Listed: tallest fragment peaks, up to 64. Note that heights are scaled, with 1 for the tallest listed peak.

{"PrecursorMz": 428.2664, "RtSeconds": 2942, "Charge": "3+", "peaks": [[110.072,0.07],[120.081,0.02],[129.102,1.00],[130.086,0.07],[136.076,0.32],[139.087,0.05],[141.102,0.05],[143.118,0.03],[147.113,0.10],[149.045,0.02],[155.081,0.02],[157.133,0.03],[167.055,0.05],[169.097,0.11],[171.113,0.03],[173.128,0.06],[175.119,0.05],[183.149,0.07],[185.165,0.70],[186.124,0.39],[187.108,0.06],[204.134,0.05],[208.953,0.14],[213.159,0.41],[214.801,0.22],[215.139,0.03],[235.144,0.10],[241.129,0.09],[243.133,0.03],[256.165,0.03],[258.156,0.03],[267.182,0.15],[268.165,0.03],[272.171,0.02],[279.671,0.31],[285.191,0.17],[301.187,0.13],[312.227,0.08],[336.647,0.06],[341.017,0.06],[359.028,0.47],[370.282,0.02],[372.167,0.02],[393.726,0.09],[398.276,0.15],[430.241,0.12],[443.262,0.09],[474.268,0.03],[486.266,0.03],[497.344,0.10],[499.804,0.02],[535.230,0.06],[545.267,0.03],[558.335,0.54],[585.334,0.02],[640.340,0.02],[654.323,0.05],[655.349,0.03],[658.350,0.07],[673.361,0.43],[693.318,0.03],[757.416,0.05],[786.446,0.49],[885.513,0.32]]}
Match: GKVIVLDTRPGK
Confidence: secure
PTMs: none | Monoisotopic mass: 1281.7769 Da | Bonds covered: 9 of 11 | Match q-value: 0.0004 | Observed mass: 1281.777 Da | Order not fixed by the main ion series: G1-K2, T8-R9
Peak annotations:
* 129.102 = y1-H2O
* 130.086 = y1-NH3
* 147.113 = y1
* 155.081 = PG internal
* 169.097 = b2-NH3
* 185.165 = VI-CO internal
* 186.124 = b2
* 187.108 = y2-NH3
* 204.134 = y2
* 213.159 = VI internal
* 258.156 = TR internal
* 267.182 = b3-H2O
* 268.165 = b3-NH3
* 279.671 = y5^2
* 285.191 = b3
* 301.187 = y3
* 312.227 = VIV internal
* 370.282 = a4
* 393.726 = y7^2
* 398.276 = b4
* 443.262 = y8^2
* 486.266 = LDTR internal
* 497.344 = b5
* 499.804 = y9^2
* 558.335 = y5
* 655.349 = y6-H2O
* 673.361 = y6
* 786.446 = y7
* 885.513 = y8

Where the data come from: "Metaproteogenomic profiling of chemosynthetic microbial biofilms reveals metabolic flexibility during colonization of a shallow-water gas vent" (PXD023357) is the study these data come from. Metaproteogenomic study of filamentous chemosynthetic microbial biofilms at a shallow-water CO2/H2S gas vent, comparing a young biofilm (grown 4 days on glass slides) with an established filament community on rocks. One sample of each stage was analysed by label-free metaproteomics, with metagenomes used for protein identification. Conditions of this sample: organism: microbial mat metagenome (Epsilon- and Gammaproteobacteria); material: filamentous microbial biofilm; setting: shallow-water marine gas vent, about 3 m depth; extract: total protein, Laemmli buffer and urea, in-gel trypsin digest; method: label-free nanoLC-MS/MS, C18, Q Exactive HF, data-dependent acquisition. Protein cleavage by trypsin.